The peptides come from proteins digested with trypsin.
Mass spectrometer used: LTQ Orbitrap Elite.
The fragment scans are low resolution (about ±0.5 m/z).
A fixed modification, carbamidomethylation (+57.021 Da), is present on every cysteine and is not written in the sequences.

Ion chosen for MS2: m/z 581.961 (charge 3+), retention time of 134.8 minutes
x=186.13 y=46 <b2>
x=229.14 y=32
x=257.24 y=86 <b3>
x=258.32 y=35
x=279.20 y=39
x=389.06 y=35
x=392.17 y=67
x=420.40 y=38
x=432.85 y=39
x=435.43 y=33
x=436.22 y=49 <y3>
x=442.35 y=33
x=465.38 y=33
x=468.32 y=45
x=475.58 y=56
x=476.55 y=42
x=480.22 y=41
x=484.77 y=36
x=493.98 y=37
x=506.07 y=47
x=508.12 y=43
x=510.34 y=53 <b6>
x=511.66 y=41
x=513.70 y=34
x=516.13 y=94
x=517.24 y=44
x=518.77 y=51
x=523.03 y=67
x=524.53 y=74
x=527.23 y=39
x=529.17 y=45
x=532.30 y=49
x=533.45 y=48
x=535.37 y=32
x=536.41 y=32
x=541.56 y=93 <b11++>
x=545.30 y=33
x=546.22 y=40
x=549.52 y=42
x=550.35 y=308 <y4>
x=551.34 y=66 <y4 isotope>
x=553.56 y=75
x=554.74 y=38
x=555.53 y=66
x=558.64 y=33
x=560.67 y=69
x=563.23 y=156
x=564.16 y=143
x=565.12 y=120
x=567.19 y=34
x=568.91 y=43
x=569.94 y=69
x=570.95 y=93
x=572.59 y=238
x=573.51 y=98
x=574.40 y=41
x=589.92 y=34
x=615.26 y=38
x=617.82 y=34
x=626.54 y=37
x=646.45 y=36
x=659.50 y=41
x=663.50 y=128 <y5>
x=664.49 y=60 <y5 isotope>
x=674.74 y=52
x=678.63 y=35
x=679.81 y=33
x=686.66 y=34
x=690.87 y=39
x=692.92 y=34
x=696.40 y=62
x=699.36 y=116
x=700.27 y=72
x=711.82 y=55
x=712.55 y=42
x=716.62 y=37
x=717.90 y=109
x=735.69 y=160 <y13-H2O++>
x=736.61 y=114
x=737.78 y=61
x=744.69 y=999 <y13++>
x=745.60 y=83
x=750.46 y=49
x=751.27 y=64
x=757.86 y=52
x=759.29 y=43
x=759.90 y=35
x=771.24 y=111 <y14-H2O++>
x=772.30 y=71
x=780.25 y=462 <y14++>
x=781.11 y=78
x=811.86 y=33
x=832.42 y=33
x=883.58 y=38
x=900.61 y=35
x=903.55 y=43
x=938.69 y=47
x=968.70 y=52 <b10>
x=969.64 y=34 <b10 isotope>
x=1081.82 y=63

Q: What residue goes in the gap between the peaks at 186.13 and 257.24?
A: That is a gap of 71.11, so it matches alanine (A) (residue mass 71.04).

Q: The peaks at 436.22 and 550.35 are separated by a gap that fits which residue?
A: The peaks are 114.13 apart, matching asparagine (N) with residue mass 114.04.

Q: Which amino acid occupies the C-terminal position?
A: Arginine (R).

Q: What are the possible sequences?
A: NAAPGVDLTELLNNM[Oxidation]R
Certainty: 99%

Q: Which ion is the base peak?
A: m/z 744.69: y13++, the last 13 residues (PGVDLTELLNNMR), charge 2+.

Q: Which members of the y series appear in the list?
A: y3, y4, y5, y13 and y14.

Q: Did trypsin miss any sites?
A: None.